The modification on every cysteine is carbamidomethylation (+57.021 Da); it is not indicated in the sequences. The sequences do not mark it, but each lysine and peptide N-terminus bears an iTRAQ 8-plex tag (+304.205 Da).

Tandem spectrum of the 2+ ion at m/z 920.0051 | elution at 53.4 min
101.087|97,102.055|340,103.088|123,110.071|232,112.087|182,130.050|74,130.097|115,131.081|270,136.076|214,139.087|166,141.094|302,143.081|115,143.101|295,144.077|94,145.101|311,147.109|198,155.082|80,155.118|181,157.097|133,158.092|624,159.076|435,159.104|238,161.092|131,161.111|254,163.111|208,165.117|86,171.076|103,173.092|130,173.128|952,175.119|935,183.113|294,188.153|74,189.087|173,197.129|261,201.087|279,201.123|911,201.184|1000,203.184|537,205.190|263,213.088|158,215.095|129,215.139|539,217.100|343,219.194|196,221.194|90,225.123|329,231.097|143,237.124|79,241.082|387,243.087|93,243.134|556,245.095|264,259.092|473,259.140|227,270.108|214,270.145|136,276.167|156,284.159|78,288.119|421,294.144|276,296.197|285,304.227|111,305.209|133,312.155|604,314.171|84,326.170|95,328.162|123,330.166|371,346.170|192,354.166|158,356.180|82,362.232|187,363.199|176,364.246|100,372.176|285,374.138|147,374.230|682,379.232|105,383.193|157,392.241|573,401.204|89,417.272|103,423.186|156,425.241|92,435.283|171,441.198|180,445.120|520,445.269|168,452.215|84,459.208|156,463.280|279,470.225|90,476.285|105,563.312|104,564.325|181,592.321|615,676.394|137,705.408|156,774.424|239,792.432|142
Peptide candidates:
* SAELSLEELSISTR (very high, 99%)
Mods: only the fixed ones
Elemental formula: C71[13C]7H135N20[15N]O29
Calculated monoisotopic mass: 1837.9940 Da
Mass error: +0.9 ppm
Explained intensity: 31%
Source protein: Calcineurin-binding protein cabin-1 (Cabin1, O88480)
Neutral mass: 1837.996 Da
Stretches of unproven order: L6-E8
Marked peaks: 102.055 = Imm-E, 112.087 = Imm-R-NH3, 158.092 = y(1)-NH3, 175.119 = y(1), 259.140 = y(2)-NH3, 276.167 = y(2), 305.209 = cleaved tag, 312.155 = int. ELS-H2O, 314.171 = int. AEL, 330.166 = int. ELS, 346.170 = y(3)-NH3, 354.166 = int. LEE-H2O, 363.199 = y(3), 364.246 = a(1), 372.176 = int. LEE, 392.241 = b(1), 401.204 = int. AELS, 435.283 = a(2), 445.269 = b(2)-H2O, 459.208 = int. SLEE, 463.280 = b(2), 476.285 = y(4), 563.312 = y(5), 564.325 = a(3), 592.321 = b(3), 676.394 = y(6), 705.408 = b(4), 774.424 = b(5)-H2O, 792.432 = b(5)

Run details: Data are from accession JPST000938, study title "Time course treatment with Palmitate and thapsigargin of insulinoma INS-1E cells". Sample organism: Rattus rattus. Rat INS-1E insulinoma cells were treated with palmitate or thapsigargin over a time course (0, 4, 16, 24 h) in biological duplicate, each set labelled with iTRAQ 8-plex. The study maps the beta-cell proteome response to lipotoxicity and ER stress. Conditions of this sample: material: INS-1E insulinoma cells; strain: INS-1E. The sample was digested using trypsin. The instrument in this experiment was LTQ Orbitrap Velos; ions were fragmented by HCD.